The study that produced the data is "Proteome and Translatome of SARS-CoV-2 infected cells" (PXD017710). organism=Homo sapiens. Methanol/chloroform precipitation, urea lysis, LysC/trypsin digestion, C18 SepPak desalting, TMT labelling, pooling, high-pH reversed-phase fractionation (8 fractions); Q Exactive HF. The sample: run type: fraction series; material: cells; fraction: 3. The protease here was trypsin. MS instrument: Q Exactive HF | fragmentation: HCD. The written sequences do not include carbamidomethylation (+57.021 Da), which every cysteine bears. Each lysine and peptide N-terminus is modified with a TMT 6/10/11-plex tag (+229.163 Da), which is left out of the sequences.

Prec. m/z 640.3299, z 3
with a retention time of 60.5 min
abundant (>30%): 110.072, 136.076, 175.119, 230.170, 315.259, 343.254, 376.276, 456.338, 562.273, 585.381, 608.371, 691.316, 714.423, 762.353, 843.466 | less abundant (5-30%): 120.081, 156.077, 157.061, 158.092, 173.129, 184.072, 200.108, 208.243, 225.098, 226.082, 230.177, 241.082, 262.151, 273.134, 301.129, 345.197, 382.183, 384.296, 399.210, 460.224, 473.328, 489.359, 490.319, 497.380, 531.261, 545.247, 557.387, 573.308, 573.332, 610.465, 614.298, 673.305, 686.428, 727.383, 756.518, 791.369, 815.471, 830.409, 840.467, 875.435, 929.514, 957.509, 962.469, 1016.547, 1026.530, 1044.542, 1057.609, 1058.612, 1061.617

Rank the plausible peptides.
1. ILEEENSLAEYHSR 0.99

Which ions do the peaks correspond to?
m/z 110.07: Imm-H
m/z 136.08: Imm-Y
m/z 158.09: y1-NH3
m/z 175.12: y1
m/z 200.11: y3^2
m/z 225.10: internal-HS
m/z 230.17: cleaved tag
m/z 262.15: y2
m/z 273.13: internal-YH-CO
m/z 301.13: internal-YH
m/z 315.26: a1
m/z 343.25: b1
m/z 382.18: y3-NH3
m/z 399.21: y3
m/z 456.34: b2
m/z 545.25: y4-NH3
m/z 557.39: a3
m/z 562.27: y4
m/z 585.38: b3
m/z 673.31: y5-H2O
m/z 686.43: a4
m/z 691.32: y5
m/z 714.42: b4
m/z 762.35: y6
m/z 815.47: a5
m/z 843.47: b5
m/z 875.44: y7
m/z 929.51: a6
m/z 957.51: b6
m/z 962.47: y8
m/z 1016.55: a7
m/z 1026.53: b7-H2O
m/z 1044.54: b7

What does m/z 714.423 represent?
Ion b4 is the peak at m/z 714.423: the first 4 residues (ILEE), charge 1+.

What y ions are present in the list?
y1, y2, y3, y4, y5, y6, y7 and y8.